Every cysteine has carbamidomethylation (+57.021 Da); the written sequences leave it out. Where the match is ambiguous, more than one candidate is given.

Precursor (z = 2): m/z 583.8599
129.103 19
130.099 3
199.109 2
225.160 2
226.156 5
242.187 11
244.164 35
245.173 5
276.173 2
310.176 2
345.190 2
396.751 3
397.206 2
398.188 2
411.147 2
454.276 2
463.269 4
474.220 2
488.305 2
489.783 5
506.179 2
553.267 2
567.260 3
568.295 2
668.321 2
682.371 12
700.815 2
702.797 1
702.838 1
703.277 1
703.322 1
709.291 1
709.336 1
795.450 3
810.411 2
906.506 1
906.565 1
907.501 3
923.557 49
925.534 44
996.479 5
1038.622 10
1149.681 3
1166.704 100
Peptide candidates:
  KIPDKLLDPK (prob. 0.90)
Share of listed intensity explained: 48%
Bond coverage: 3 of 9
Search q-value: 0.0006
Neutral mass: 1165.705 Da
Matched peaks: y2 +PK = 244.164 | y8 = 925.534 | y8^2 = 463.269 | y9 +I = 1038.622 | b2 +KI = 242.187 | b8 = 923.557 | y1-H2O = 129.103 | y2-H2O = 226.156 | b2-NH3 = 225.160

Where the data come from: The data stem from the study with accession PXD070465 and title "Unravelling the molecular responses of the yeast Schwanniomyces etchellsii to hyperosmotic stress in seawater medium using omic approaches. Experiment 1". Conditions of this sample: organism: Schwanniomyces etchellsii; strain: CECT 11406; material: yeast cells. Enzyme used for proteolysis: trypsin. Mass spectrometer used: TripleTOF 6600+.